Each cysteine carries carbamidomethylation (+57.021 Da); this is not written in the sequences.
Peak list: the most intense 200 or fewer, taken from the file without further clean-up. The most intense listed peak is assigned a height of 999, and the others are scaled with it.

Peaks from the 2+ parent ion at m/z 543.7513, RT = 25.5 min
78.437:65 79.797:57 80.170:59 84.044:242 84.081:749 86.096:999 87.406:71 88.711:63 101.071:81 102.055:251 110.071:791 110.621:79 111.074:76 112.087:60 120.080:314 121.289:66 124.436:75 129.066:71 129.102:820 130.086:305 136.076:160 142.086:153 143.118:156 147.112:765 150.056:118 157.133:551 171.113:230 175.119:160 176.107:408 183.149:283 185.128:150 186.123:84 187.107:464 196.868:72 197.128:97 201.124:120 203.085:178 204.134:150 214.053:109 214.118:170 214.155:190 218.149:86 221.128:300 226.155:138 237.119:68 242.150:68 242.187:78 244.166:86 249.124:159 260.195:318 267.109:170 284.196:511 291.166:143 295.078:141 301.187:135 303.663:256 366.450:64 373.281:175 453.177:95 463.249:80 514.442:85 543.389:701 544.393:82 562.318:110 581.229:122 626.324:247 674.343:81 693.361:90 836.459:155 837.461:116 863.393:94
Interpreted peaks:
147.112 → y1 +K
204.134 → y2 +G
291.166 → y3 +S
463.249 → y5 +TA
562.318 → y6 +V
693.361 → y7 +M
295.078 → b2 +M(+15.99)M(+15.99)
129.102 → y1-H2O
130.086 → y1-NH3
186.123 → y2-H2O
187.107 → y2-NH3
84.081 → imm K-NH3
Ranked matches:
1) M(+15.99)M(+15.99)VMVTASGK	0.98
PTMs: oxidation on M1 and oxidation on M2; Chemical formula: C43H79N11O15S3; Calculated mass: 1085.4919 Da; Error: -3.6 ppm; Explained intensity: 26%; Order not fixed by the main ion series: T6-A7

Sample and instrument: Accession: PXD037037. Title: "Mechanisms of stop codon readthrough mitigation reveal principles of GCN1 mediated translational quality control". Species listed for the study: Caenorhabditis elegans and Homo sapiens. The proteins underwent trypsin digestion. The mass spectrometer used was Q Exactive HF, with HCD as the fragmentation method.